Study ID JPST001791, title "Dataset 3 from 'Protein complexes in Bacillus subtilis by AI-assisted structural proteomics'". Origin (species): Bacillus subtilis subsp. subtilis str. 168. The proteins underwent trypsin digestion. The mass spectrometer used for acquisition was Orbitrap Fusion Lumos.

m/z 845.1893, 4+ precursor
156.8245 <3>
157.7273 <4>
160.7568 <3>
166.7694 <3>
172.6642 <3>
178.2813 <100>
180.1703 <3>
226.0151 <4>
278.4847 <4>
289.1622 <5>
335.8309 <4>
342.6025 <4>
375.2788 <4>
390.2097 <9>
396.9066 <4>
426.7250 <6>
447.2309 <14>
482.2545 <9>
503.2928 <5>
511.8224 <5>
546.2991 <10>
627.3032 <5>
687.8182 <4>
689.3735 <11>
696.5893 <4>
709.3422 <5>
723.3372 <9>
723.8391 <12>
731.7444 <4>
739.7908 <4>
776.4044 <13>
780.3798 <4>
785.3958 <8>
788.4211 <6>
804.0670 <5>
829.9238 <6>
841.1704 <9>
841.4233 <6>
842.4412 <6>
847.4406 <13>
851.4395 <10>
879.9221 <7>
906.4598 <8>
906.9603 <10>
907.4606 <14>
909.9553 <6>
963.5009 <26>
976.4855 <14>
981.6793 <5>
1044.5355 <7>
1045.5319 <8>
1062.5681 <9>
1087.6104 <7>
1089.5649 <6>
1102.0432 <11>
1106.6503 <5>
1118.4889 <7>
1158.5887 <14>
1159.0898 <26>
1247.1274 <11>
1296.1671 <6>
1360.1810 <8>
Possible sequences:
- IAHNIVSNNVLDYLELSEEHSLVEIVANSR [90%]
Modifications: none
Explained intensity: 33%
Bonds covered: 11 of 29
Protein: Ktr system potassium uptake protein C (ktrC, P39760)
Location: 128-157
Species: Bacillus subtilis
Observed mass: 3376.728 Da
Identified fragments: 447.2309 is y4, 546.2991 is y5, 788.4211 is y7, 1087.6104 is y10, 785.3958 is y14(2+), 906.4598 is y16(2+), 1044.5355 is y18(2+), 1102.0432 is y19(2+), 1158.5887 is y20(2+), 963.5009 is b9, 482.2545 is b9(2+), 1062.5681 is b10, 1360.1810 is b24(2+), 906.9603 is y16(2+) M+1, 907.4606 is y16(2+) M+2, 1159.0898 is y20(2+) M+1